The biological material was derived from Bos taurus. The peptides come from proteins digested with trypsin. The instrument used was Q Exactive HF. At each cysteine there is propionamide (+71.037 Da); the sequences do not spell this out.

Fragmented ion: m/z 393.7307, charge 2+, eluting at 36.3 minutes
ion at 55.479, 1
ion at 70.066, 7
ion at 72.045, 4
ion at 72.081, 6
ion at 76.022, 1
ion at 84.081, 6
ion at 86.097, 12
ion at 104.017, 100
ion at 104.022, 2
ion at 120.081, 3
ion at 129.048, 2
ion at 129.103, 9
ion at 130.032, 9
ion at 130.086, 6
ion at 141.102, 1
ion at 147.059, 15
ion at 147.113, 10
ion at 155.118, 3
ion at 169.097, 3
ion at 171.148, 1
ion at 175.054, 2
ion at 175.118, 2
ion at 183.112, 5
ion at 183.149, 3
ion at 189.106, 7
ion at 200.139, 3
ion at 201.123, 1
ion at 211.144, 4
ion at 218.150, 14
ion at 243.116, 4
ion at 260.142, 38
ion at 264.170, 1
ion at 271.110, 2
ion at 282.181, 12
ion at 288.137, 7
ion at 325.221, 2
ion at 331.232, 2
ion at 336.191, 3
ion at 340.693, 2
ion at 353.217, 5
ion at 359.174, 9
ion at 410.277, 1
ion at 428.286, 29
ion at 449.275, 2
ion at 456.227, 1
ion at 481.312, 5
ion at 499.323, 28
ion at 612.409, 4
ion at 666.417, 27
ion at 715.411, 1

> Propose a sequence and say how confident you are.
CLAPLAK
How sure: 99%

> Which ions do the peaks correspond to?
- P immonium, 70.066
- K-NH3 immonium, 84.081
- L/I immonium, 86.097
- y1-H2O, 129.103
- y1-NH3, 130.086
- internal AP-CO, 141.102
- a1, 147.059
- y1, 147.113
- internal AP, 169.097
- internal PL-CO, 183.149
- y2-H2O, 200.139
- y2-NH3, 201.123
- internal PL, 211.144
- y2, 218.150
- a2, 260.142
- internal LAP, 282.181
- b2, 288.137
- y3, 331.232
- internal APLA, 353.217
- b3, 359.174
- y4-H2O, 410.277
- y4, 428.286
- b4, 456.227
- y5, 499.323
- y6, 612.409